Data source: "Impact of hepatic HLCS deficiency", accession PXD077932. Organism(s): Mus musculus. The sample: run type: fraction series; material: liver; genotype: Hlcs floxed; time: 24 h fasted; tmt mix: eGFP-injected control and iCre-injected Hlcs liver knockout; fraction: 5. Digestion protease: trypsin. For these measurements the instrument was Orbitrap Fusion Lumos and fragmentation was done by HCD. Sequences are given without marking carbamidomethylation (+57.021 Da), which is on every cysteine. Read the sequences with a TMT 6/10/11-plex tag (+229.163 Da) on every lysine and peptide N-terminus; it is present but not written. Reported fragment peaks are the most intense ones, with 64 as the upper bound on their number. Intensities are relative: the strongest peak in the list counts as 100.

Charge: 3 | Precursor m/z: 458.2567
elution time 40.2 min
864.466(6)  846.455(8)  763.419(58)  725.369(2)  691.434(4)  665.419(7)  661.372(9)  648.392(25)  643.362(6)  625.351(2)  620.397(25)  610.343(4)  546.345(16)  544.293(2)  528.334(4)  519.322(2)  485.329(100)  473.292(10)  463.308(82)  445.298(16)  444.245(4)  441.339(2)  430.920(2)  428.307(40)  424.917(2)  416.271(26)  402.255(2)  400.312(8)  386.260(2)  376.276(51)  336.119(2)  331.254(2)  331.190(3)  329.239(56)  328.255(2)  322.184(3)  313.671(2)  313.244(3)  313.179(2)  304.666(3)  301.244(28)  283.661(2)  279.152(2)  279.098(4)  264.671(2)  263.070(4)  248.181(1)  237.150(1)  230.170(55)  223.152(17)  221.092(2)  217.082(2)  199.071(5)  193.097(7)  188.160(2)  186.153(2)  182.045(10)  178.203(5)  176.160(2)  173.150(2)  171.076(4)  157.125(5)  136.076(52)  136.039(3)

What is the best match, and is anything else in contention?
VVGYDM[+15.9949]SK, probability 0.99

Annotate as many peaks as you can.
485.329 b3 | 463.308 y2 | 763.419 b5 | 329.239 b1 | 230.170 intact tag | 136.076 immonium Y | 376.276 y1 | 428.307 b2 | 301.244 a1 | 648.392 b4 | 620.397 a4 | 223.152 y2-H2O^2 | 445.298 y2-H2O | 546.345 y3-CH4SO | 661.372 y4-CH4SO | 846.455 b6-CH4SO | 400.312 a2 | 193.097 int. GY-CO | 610.343 y3 | 279.098 int. YD | 263.070 int. DM[+15.9949] | 221.092 int. GY | 336.119 int. GYD | 725.369 y4

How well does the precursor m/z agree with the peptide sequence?
Since the calculated m/z is 458.2564, the error works out to +0.6 ppm.

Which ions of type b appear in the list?
b1, b2, b3, b4 and b5.

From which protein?
Sterol carrier protein 2 (Scp2, P32020), residues 275 to 282.

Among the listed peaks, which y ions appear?
y1, y2, y3 and y4.